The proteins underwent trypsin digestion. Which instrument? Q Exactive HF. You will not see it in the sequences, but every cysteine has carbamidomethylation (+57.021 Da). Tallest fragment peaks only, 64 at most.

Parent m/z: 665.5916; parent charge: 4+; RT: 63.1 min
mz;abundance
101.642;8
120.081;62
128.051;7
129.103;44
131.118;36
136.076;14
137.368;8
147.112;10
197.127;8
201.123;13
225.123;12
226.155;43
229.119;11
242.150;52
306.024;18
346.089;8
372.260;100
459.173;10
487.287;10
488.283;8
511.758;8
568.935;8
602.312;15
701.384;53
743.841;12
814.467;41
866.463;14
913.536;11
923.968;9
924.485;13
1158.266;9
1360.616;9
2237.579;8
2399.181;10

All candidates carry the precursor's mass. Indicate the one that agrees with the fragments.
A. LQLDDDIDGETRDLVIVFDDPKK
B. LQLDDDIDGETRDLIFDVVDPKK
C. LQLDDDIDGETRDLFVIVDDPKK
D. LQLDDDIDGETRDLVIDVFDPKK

C, namely LQLDDDIDGETRDLFVIVDDPKK. A count of matched b and y ions gives 8 for A, 7 for B, 11 for C and 7 for D.

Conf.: very strong
Ions assigned:
147.112 y1
372.260 y3
487.287 y4
602.312 y5
701.384 y6
814.467 y7
913.536 y8
866.463 y15^2
923.968 y16^2
242.150 b2
743.841 b13^2
129.103 y1-H2O
225.123 b2-NH3
201.123 internal LD-CO
226.155 internal PK
229.119 internal LD
346.089 internal DDD
459.173 internal LDDD
120.081 F immonium